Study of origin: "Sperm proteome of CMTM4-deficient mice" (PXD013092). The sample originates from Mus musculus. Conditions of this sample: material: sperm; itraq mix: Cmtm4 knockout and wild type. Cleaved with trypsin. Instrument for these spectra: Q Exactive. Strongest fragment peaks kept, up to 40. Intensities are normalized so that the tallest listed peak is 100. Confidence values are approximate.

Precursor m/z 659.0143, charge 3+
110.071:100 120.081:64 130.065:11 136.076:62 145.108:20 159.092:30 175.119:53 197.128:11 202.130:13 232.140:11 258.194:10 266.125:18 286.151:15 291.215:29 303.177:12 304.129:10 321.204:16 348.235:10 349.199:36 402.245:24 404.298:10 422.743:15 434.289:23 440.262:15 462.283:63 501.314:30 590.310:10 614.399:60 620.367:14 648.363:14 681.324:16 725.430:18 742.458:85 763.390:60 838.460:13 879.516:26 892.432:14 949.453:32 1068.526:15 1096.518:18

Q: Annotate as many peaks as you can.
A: 175.119 is y1, 303.177 is y2, 402.245 is y3, 501.314 is y4, 614.399 is y5, 742.458 is y6, 879.516 is y7, 440.262 is y7(2+), 202.130 is b1, 349.199 is b2, 462.283 is b3, 648.363 is b4, 763.390 is b5, 892.432 is b6, 949.453 is b7, 1096.518 is b8, 681.324 is b10(2+), 286.151 is y2-17, 725.430 is y6-17, 321.204 is a2, 434.289 is a3, 620.367 is a4, 1068.526 is a8, 266.125 is int(HQ), 110.071 is imm(H), 120.081 is imm(F), 159.092 is imm(W), 145.108 is cleaved tag

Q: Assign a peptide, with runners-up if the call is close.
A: (itraq4)-GFLWDEGFHQLVVQR
Probability correct: 0.99

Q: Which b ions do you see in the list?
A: b1, b2, b3, b4, b5, b6, b7, b8 and b10.

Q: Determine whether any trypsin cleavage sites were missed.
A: Zero.

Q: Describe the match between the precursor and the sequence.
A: By calculation the m/z is 659.0151, which means an error of -1.2 ppm.